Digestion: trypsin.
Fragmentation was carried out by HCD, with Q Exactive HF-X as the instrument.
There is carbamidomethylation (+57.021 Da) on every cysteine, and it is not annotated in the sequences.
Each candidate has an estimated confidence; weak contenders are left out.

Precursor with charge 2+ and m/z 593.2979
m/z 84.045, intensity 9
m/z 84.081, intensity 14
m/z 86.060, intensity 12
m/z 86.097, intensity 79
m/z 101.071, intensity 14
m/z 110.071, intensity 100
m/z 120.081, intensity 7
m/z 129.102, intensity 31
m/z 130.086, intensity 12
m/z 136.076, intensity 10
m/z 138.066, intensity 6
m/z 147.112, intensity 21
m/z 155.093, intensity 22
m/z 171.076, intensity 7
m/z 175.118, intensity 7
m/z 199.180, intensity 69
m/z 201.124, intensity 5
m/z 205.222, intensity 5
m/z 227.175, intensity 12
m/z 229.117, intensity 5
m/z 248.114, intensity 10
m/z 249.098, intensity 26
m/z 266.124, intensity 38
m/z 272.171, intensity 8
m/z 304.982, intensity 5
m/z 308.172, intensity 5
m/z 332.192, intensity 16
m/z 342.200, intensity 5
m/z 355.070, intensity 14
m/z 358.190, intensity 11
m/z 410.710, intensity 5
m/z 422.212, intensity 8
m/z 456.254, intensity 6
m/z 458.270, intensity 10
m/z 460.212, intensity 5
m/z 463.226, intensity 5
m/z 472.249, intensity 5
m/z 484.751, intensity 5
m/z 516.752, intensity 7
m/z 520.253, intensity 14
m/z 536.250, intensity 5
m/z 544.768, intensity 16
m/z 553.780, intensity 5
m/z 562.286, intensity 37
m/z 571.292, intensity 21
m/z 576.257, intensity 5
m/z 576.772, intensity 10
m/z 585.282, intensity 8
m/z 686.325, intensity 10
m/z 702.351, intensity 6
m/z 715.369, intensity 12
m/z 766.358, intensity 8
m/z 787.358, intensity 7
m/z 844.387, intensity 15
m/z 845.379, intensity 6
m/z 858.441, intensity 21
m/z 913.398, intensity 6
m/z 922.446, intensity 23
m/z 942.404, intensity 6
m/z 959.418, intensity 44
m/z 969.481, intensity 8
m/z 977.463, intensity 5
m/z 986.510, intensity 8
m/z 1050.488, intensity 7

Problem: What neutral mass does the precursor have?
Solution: Result 1184.581 Da; calc: (m/z − 1.00728) × 2.

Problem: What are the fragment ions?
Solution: {"imm. L/I": 86.097, "a2": 199.180, "y9": 959.418, "y5": 571.292, "y8": 844.387, "imm. Q": 101.071, "b2": 227.175, "y6": 686.325, "imm. Q-NH3": 84.045, "y2": 272.171, "y1": 175.118, "b3": 342.200}

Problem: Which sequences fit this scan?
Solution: LIDGTDGNQPR [0.99]

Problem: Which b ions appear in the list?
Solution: b2 and b3.

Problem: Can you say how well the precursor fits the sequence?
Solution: From the calculated m/z, 593.2966, an error of +2.3 ppm follows.

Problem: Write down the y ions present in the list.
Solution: y1, y2, y5, y6, y8 and y9.